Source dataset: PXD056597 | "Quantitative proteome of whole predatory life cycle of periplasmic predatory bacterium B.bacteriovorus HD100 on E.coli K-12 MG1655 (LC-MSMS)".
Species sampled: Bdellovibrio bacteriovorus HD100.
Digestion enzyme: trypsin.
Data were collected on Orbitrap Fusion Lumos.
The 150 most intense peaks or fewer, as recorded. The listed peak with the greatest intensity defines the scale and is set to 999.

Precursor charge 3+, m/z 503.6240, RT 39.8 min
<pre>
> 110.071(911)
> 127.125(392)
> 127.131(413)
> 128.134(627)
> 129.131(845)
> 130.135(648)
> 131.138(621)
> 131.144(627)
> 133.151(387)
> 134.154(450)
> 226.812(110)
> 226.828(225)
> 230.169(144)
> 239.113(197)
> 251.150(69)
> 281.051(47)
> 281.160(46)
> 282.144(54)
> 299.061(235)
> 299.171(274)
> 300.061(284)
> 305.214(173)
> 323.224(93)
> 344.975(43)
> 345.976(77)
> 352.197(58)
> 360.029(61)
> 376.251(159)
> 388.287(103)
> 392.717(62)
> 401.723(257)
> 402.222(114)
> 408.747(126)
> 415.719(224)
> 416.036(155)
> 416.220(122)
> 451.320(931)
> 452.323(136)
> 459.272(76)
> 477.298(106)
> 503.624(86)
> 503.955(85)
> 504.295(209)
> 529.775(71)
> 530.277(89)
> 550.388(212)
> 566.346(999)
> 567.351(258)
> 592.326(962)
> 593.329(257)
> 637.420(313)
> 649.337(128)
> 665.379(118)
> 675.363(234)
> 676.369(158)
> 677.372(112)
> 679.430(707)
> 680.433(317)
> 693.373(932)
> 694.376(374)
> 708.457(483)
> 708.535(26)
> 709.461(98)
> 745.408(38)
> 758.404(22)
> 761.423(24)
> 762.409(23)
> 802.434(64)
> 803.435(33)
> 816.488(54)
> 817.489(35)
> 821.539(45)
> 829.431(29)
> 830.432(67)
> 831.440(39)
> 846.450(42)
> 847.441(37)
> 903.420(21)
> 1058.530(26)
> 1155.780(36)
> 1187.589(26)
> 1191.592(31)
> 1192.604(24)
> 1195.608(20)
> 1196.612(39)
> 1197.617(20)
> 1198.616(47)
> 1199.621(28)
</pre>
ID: [TMTpro]-ATDTHLDK[TMTpro] (prob. 99%)
Mods: a TMTpro tag on the N-terminus and a TMTpro tag on K8
Formula: C53[13C]14H111N13[15N]4O21
Calculated monoisotopic mass: 1507.8492 Da
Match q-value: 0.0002
From protein: CDP-diacylglycerol--serine O-phosphatidyltransferase (pssA, Q6MQI3)
Residues: 2-9
Species: Bdellovibrio bacteriovorus
Order not fixed by the main ion series: none
Annotation:
- y1, 451.320
- y2, 566.346
- y3, 679.430
- y4, 816.488
- y4++, 408.747
- y5++, 459.272
- b1, 376.251
- b2, 477.298
- b3, 592.326
- b4, 693.373
- b5, 830.432
- b5++, 415.719
- b7++, 529.775
- b4-H2O, 675.363
- a4, 665.379
- a5, 802.434
- precursor+++, 503.624
- int TH, 239.113
- int HL, 251.150
- int THL, 352.197
- immonium H, 110.071
- tag ion, 305.214
- reporter, 127.125
- reporter, 127.131
- reporter, 128.134
- reporter, 129.131
- reporter, 130.135
- reporter, 131.138
- reporter, 131.144
- reporter, 133.151
- reporter, 134.154
- b5++ isotope, 416.220
- y1 isotope, 452.323
- precursor+++ isotope, 503.955
- b7++ isotope, 530.277
- y2 isotope, 567.351
- b3 isotope, 593.329
- b4-H2O isotope, 676.369
- b4-H2O 2nd isotope, 677.372
- y3 isotope, 680.433
- b4 isotope, 694.376
- a5 isotope, 803.435
- y4 isotope, 817.489
- b5 isotope, 831.440